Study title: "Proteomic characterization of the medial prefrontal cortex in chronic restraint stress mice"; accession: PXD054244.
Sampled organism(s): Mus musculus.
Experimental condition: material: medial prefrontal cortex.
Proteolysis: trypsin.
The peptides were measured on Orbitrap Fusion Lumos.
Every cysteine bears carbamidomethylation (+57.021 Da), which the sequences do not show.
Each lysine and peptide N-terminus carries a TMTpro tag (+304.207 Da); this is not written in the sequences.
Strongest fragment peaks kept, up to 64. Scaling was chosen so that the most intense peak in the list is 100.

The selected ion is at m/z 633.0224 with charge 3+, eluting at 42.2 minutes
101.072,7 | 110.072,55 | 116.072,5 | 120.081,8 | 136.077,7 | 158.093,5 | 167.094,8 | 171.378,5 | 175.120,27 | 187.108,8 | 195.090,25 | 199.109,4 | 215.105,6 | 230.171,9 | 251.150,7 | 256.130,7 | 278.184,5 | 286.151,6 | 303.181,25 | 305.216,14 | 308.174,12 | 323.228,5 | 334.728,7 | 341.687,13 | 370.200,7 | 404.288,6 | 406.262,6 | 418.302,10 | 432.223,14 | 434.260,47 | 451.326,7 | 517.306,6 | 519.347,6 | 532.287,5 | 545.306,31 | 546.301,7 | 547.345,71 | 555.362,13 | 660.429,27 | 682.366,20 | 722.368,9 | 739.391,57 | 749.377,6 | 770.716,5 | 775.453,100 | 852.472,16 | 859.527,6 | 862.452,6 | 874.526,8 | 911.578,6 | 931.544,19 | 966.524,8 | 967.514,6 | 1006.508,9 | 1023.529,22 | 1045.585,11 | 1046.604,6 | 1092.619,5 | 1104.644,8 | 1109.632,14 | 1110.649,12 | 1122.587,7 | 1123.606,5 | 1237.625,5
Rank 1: ELLDVGNIGHLEQR
Estimated probability: 0.99
Lower-ranked matches: none
PTMs: only the fixed ones
Chemical formula: C76[13C]7H138N22[15N]2O26
Mass error: +3.4 ppm
Explained intensity: 77%
Protein's organism: Mus musculus
Stretches of unproven order: none
Assignments: 101.07 -> Q immonium, 110.07 -> H immonium, 158.09 -> y1-NH3, 167.09 -> int GH-CO, 175.12 -> y1, 187.11 -> int DV-CO, 195.09 -> int GH, 215.11 -> int DV, 251.15 -> int HL, 286.15 -> y2-NH3, 303.18 -> y2, 305.22 -> whole tag, 308.17 -> int IGH, 341.69 -> y5++, 370.20 -> y6++, 406.26 -> a1, 432.22 -> y3, 434.26 -> b1, 519.35 -> a2, 545.31 -> y4, 547.35 -> b2, 660.43 -> b3, 682.37 -> y5, 722.37 -> y6-NH3, 739.39 -> y6, 775.45 -> b4, 852.47 -> y7, 874.53 -> b5, 931.54 -> b6, 966.52 -> y8, 1006.51 -> y9-NH3, 1023.53 -> y9, 1045.59 -> b7, 1237.63 -> y11